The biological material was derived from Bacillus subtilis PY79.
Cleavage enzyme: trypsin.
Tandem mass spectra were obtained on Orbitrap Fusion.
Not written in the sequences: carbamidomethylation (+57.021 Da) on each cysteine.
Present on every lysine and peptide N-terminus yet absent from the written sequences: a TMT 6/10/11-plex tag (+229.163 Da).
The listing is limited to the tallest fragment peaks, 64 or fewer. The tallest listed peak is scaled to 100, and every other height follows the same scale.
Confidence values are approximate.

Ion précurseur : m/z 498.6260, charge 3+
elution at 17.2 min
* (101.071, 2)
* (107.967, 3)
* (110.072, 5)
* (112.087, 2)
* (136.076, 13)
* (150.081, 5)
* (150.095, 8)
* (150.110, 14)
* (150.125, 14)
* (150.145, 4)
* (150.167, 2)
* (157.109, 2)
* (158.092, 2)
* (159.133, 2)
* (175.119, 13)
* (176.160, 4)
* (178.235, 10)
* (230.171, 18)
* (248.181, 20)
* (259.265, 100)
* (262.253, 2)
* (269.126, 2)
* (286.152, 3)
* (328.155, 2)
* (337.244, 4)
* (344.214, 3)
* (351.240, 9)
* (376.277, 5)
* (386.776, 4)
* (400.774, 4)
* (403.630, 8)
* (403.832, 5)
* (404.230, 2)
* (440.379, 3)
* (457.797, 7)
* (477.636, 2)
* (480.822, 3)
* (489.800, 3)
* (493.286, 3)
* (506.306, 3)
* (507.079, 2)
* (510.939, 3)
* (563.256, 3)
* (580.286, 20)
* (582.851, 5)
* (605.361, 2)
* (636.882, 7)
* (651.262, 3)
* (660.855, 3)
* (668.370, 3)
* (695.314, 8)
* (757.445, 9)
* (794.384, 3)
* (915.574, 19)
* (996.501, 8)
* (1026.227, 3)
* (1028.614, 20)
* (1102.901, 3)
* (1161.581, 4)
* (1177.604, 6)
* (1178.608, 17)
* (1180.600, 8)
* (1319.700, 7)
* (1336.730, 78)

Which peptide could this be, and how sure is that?
NKVNNYQR (confident)

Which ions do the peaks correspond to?
580.286 (y4); 230.171 (whole tag); 175.119 (y1); 136.076 (immonium Y); 351.240 (b2++); 457.797 (b4++); 400.774 (b3++); 563.256 (y4-NH3); 286.152 (y2-NH3); 506.306 (b5-NH3++); 344.214 (b1); 158.092 (y1-NH3); 112.087 (immonium R-NH3); 101.071 (immonium Q); 157.109 (y1-H2O)

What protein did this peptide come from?
Vegetative catalase (katA, P26901), residues 359 to 366.